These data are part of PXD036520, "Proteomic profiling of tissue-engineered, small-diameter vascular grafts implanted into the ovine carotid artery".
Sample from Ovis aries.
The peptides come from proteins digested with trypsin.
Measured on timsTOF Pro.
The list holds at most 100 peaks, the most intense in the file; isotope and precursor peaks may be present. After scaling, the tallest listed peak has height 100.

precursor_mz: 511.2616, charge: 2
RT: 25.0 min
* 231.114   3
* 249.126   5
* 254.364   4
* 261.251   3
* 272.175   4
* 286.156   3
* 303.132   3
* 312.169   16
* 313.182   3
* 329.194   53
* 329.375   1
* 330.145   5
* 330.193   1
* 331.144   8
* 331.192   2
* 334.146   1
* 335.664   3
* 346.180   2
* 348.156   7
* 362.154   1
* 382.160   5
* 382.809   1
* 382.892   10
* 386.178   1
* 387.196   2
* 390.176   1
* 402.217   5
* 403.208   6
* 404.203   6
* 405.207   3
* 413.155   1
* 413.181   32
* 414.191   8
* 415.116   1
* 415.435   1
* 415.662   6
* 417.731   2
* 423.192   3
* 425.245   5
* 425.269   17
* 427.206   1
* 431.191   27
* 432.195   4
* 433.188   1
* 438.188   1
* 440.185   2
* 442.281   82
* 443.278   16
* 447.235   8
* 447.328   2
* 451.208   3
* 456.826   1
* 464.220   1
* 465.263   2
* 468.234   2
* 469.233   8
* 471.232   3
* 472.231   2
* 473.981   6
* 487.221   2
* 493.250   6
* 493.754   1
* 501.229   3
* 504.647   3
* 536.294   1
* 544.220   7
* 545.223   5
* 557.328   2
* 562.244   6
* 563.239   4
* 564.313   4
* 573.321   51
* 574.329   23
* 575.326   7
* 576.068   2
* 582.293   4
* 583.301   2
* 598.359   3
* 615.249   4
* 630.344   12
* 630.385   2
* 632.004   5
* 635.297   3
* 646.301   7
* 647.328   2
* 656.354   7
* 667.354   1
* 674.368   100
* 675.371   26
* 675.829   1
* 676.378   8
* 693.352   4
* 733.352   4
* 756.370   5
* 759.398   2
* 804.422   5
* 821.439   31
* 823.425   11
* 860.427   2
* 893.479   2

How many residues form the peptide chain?
Length: 9 residues.

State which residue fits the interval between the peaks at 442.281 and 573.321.
Gap 131.040: methionine (M), residue mass 131.040.

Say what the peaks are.
mz,ion
231.114,int FT-H2O
249.126,int FT
272.175,y2
312.169,y3-NH3
329.194,y3
330.145,b3-H2O
346.180,int TMI
348.156,b3
402.217,y7-H2O++
425.245,y4-NH3
431.191,b4-H2O
432.195,b4-H2O 13C
442.281,y4
493.250,int FTMI
562.244,b5-H2O
573.321,y5
574.329,y5 13C
656.354,y6-H2O
674.368,y6
675.371,y6 13C
676.378,y6 13C2
804.422,y7-NH3
821.439,y7

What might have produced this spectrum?
EAFTMIGPR - high

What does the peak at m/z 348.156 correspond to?
Ion: b3. m/z: 348.156. Corresponds to the first 3 residues (EAF), charge 1+.

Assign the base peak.
The peak at m/z 674.368 is the ion y6, which here means the last 6 residues (TMIGPR), charge 1+.